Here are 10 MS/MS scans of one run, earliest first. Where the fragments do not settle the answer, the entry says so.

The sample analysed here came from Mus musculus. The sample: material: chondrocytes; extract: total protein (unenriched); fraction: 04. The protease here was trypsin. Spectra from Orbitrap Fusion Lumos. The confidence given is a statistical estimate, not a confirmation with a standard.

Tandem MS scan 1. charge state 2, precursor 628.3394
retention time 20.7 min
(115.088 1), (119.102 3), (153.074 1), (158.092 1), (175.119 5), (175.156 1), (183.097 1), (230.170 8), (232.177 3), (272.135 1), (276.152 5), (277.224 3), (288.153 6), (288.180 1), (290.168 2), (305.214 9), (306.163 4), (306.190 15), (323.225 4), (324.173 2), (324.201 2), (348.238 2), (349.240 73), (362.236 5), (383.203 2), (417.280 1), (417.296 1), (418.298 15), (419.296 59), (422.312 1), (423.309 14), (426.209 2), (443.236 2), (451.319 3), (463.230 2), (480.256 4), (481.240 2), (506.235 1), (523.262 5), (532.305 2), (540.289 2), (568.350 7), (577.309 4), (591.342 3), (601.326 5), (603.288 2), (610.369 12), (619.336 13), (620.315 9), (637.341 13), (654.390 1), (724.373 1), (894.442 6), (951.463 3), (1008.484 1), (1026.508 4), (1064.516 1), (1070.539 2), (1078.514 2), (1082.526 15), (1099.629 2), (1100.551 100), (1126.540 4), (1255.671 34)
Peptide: (tmtpro)-GP(ox)GSPPPGNR
Certainty: 0.40
Identified fragments: 175.12 is y1+ +R | 443.24 is y4+ +PGN | 540.29 is y5+ +P | 637.34 is y6+ +P | 724.37 is y7+ +S | 894.44 is y9+ +P(ox)G | 362.24 is b1+ +(tmtpro)-G | 532.31 is b3+ +P(ox)G | 619.34 is b4+ +S | 158.09 is y1-NH3+ | 272.14 is y2-NH3+ | 426.21 is y4-NH3+ | 523.26 is y5-NH3+ | 620.32 is y6-NH3+ | 601.33 is b4-H2O+ | 591.34 is a4+ | 1255.67 is p+ | 305.21 is tag ion

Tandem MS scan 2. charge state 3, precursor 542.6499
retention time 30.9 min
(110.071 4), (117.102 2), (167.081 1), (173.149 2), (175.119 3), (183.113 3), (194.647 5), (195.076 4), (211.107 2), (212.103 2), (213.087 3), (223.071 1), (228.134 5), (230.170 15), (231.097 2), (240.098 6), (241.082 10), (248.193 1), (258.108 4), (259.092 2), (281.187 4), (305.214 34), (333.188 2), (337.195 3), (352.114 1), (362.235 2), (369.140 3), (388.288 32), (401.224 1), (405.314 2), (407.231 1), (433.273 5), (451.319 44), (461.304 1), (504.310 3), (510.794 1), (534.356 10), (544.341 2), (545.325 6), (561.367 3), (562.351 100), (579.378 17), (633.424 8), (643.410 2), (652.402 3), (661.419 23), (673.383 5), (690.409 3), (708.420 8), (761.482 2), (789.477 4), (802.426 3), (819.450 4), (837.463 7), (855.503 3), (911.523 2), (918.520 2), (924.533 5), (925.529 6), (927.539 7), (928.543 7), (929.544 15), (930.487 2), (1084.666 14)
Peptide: K(tmtpro)EVQEEQK(tmtpro)
Certainty: 0.90
Cleavages seen: 6 of 7
Identified fragments: 451.32 is y1+ +K(tmtpro) | 579.38 is y2+ +Q | 708.42 is y3+ +E | 837.46 is y4+ +E | 562.35 is b2+ +K(tmtpro)E | 661.42 is b3+ +V | 789.48 is b4+ +Q | 918.52 is b5+ +E | 561.37 is y2-H2O+ | 690.41 is y3-H2O+ | 819.45 is y4-H2O+ | 544.34 is b2-H2O+ | 545.33 is b2-NH3+ | 643.41 is b3-H2O+ | 405.31 is a1+ | 534.36 is a2+ | 633.42 is a3+ | 761.48 is a4+ | 228.13 is int(VQ) | 231.10 is int(EE-CO) | 240.10 is int(QE-H2O) | 241.08 is int(EE-H2O) | 258.11 is int(QE) | 259.09 is int(EE) | 305.21 is tag ion

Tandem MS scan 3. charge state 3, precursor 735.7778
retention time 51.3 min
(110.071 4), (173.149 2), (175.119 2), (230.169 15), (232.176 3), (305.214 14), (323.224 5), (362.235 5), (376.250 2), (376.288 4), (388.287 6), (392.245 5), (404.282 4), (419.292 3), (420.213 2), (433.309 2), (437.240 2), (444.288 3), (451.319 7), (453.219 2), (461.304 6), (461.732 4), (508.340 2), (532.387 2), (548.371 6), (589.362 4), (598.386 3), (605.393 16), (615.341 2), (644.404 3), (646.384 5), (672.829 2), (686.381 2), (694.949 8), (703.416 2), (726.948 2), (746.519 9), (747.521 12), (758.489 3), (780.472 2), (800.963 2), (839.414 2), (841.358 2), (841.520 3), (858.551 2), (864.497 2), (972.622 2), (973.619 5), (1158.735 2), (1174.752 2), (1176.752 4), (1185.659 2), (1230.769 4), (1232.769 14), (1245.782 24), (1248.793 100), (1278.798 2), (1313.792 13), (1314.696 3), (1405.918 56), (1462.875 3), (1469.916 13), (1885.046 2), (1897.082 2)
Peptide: (tmtpro)-GVQGPP(ox)GPTGK(tmtpro)PGK(tmtpro)
Certainty: 0.35
Identified fragments: 451.32 is y1+ +K(tmtpro) | 508.34 is y2+ +G | 605.39 is y3+ +P | 598.39 is y6++ +TGK(tmtpro) | 1462.88 is y9+ +P(ox)GP | 780.47 is y10++ +P | 362.24 is b1+ +(tmtpro)-G | 461.30 is b2+ +V | 589.36 is b3+ +Q | 646.38 is b4+ +G | 800.96 is b11++ | 864.50 is y12-NH3++ | 433.31 is a2+ | 305.21 is tag ion

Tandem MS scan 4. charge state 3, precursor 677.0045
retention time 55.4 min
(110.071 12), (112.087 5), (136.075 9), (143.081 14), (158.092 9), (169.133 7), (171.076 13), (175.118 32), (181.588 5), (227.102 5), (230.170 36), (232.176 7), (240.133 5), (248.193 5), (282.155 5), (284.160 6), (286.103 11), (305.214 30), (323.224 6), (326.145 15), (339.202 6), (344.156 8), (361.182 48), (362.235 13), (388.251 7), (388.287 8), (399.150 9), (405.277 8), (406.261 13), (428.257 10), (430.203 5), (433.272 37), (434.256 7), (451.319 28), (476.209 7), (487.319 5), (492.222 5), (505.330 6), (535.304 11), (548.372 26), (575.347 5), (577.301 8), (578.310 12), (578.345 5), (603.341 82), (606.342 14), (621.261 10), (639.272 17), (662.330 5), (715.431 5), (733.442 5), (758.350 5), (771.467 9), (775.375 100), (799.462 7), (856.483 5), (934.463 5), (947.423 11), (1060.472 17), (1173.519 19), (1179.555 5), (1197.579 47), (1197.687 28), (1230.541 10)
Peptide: (tmtpro)-GAP(ox)GPVGP(ox)P(ox)GDP(ox)GLMGER
Certainty: 0.75
Identified fragments: 175.12 is y1+ +R | 361.18 is y3+ +GE | 492.22 is y4+ +M | 662.33 is y6+ +GL | 775.38 is y7+ +P(ox) | 947.42 is y9+ +GD | 1060.47 is y10+ +P(ox) | 1173.52 is y11+ +P(ox) | 1230.54 is y12+ +G | 362.24 is b1+ +(tmtpro)-G | 433.27 is b2+ +A | 603.34 is b4+ +P(ox)G | 799.46 is b6+ +PV | 856.48 is b7+ +G | 158.09 is y1-NH3+ | 344.16 is y3-NH3+ | 758.35 is y7-NH3+ | 405.28 is a2+ | 575.35 is a4+ | 771.47 is a6+ | 143.08 is int(P(ox)G-CO) | 171.08 is int(P(ox)G) | 227.10 is int(P(ox)P(ox)) | 284.16 is int(P(ox)GL) | 286.10 is int(P(ox)GD) | 399.15 is int(P(ox)P(ox)GD) | 112.09 is imm R-NH3 | 305.21 is tag ion

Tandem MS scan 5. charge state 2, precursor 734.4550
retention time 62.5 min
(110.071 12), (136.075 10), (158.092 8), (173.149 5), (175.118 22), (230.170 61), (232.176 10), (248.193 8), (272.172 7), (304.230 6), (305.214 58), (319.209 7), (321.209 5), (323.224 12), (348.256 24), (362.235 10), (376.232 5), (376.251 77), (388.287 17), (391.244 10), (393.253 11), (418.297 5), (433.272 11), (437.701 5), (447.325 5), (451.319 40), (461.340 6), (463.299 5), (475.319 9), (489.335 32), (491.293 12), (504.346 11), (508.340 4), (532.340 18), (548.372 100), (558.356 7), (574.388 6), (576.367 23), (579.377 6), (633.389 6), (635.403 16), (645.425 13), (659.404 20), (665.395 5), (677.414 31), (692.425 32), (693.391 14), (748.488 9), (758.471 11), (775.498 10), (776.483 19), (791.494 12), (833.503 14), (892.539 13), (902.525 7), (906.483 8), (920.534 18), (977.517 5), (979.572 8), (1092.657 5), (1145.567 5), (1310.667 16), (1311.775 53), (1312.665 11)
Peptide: (tmtpro)-ALSTVGSPK(tmtpro)
Certainty: 0.99
Cleavages seen: 8 of 8
Cleavage: one end was not made by the enzyme
Identified fragments: 451.32 is y1+ +K(tmtpro) | 548.37 is y2+ +P | 635.40 is y3+ +S | 692.43 is y4+ +G | 791.49 is y5+ +V | 892.54 is y6+ +T | 979.57 is y7+ +S | 1092.66 is y8+ +L | 376.25 is b1+ +(tmtpro)-A | 489.34 is b2+ +L | 576.37 is b3+ +S | 677.41 is b4+ +T | 776.48 is b5+ +V | 833.50 is b6+ +G | 920.53 is b7+ +S | 558.36 is b3-H2O+ | 659.40 is b4-H2O+ | 758.47 is b5-H2O+ | 902.53 is b7-H2O+ | 348.26 is a1+ | 461.34 is a2+ | 748.49 is a5+ | 305.21 is tag ion

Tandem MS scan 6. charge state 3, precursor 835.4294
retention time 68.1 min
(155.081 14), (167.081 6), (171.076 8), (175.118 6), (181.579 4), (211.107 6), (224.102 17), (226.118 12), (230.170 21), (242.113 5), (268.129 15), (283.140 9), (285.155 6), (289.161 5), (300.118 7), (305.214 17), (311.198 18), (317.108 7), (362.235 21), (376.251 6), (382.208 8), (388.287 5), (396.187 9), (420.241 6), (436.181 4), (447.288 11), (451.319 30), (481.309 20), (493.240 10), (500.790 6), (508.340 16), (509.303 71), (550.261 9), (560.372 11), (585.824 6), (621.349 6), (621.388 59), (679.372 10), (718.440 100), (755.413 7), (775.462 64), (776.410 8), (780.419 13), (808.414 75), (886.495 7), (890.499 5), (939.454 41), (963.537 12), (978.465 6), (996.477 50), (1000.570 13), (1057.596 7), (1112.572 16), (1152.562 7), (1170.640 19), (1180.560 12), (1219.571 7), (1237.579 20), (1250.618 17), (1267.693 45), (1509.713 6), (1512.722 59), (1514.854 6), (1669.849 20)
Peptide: (tmtpro)-GFP(ox)GEMGPSGPP(ox)GPQGPP(ox)GK(tmtpro)
Certainty: 0.75
Identified fragments: 451.32 is y1+ +K(tmtpro) | 508.34 is y2+ +G | 621.39 is y3+ +P(ox) | 311.20 is y3++ | 718.44 is y4+ +P | 775.46 is y5+ +G | 1000.57 is y7+ +PQ | 500.79 is y7++ | 1057.60 is y8+ +G | 1170.64 is y9+ +P(ox) | 585.82 is y9++ | 1267.69 is y10+ +P | 362.24 is b1+ +(tmtpro)-G | 509.30 is b2+ +F | 679.37 is b4+ +P(ox)G | 808.41 is b5+ +E | 939.45 is b6+ +M | 996.48 is b7+ +G | 1180.56 is b9+ +PS | 1237.58 is b10+ +G | 886.50 is y6-NH3+ | 978.47 is b7-H2O+ | 1219.57 is b10-H2O+ | 481.31 is a2+ | 780.42 is a5+ | 1152.56 is a9+ | 155.08 is int(GP) | 171.08 is int(P(ox)G) | 211.11 is int(PP(ox)) | 224.10 is int(GPS-H2O) | 226.12 is int(PQ) | 242.11 is int(GPS) | 268.13 is int(GPP(ox)) | 283.14 is int(GPQ) | 300.12 is int(P(ox)GE) | 396.19 is int(P(ox)GPQ) | 493.24 is int(PP(ox)GPQ) | 550.26 is int(PP(ox)GPQG) | 305.21 is tag ion

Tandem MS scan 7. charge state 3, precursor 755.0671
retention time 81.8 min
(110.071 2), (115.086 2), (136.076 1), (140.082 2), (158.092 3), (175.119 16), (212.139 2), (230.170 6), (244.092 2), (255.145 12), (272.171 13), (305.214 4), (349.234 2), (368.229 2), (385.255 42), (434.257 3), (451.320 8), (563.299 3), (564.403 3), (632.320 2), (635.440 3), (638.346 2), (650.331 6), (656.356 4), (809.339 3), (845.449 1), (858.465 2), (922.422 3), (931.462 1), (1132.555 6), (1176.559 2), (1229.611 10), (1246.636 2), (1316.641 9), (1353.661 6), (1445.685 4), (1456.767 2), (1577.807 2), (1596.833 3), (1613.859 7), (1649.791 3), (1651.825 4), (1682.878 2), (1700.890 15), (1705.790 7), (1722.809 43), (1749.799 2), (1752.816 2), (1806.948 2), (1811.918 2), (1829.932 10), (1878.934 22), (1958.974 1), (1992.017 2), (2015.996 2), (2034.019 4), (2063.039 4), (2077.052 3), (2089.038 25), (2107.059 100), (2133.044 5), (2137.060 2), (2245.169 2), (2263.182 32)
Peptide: no confident match

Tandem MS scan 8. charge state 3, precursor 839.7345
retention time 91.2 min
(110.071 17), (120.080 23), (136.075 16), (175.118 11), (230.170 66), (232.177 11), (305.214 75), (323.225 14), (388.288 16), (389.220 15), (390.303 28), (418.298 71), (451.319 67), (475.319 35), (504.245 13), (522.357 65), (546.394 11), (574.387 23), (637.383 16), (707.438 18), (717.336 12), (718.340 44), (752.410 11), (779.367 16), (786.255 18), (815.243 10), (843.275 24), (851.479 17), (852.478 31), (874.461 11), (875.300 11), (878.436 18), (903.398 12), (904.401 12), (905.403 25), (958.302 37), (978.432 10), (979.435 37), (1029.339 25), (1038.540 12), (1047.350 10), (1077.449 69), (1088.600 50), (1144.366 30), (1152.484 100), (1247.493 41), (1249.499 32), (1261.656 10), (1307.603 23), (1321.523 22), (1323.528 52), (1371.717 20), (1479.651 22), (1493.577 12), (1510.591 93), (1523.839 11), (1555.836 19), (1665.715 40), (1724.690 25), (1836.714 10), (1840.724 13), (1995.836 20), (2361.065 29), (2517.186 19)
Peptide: (tmtpro)-LGVYDADGDGDFDVDDAK(tmtpro) with a sodium ion in place of a proton (+21.982 Da) (unlocalised)
Certainty: 0.90
Identified fragments: 451.32 is y1+ +K(tmtpro) | 522.36 is y2+ +A | 637.38 is y3+ +D | 752.41 is y4+ +D | 851.48 is y5+ +V | 1307.60 is y9+ | 1479.65 is y11+ +GD | 1665.72 is y13+ +AD | 418.30 is b1+ +(tmtpro)-L | 475.32 is b2+ +G | 574.39 is b3+ +V | 852.48 is b5+ +YD | 1038.54 is b7+ +AD | 1995.84 is b16+ | 390.30 is a1+ | 546.39 is a3+ | 2517.19 is p+ | 120.08 is imm F | 136.08 is imm Y | 305.21 is tag ion

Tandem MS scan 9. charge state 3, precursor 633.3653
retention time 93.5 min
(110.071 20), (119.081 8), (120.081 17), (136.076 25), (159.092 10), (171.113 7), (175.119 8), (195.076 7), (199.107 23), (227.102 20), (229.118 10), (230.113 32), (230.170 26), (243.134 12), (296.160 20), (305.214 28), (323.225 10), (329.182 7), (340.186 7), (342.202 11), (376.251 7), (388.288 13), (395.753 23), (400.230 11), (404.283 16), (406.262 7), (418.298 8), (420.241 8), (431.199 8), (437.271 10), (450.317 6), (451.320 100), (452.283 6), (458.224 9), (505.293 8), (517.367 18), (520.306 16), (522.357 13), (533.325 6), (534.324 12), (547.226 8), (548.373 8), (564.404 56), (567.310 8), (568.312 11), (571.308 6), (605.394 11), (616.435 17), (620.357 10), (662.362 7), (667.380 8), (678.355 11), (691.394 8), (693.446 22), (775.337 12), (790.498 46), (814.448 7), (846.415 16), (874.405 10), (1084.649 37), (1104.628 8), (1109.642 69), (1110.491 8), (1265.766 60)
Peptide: TQVELLEPPTPELK(tmtpro)
Certainty: 0.99
Cleavages seen: 8 of 13
Identified fragments: 451.32 is y1+ +K(tmtpro) | 564.40 is y2+ +L | 693.45 is y3+ +E | 790.50 is y4+ +P | 395.75 is y4++ | 230.11 is b2+ +TQ | 329.18 is b3+ +V | 458.22 is b4+ +E | 571.31 is b5+ +L | 437.27 is y5-H2O++ | 534.32 is y7-H2O++ | 296.16 is int(PPT) | 340.19 is int(LEP) | 342.20 is int(VEL) | 305.21 is tag ion

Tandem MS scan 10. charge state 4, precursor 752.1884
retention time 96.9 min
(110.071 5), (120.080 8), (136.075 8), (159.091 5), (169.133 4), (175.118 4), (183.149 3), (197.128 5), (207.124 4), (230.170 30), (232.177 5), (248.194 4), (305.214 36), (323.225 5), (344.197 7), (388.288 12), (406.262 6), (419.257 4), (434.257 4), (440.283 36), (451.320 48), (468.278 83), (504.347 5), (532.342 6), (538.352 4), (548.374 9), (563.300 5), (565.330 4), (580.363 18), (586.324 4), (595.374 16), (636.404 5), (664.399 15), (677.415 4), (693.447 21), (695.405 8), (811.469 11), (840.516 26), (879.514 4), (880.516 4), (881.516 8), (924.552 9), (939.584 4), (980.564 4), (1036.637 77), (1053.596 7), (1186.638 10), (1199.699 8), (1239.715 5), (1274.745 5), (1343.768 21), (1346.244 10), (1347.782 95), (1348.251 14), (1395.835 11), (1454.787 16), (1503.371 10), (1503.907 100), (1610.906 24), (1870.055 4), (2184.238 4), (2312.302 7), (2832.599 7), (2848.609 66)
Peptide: unknown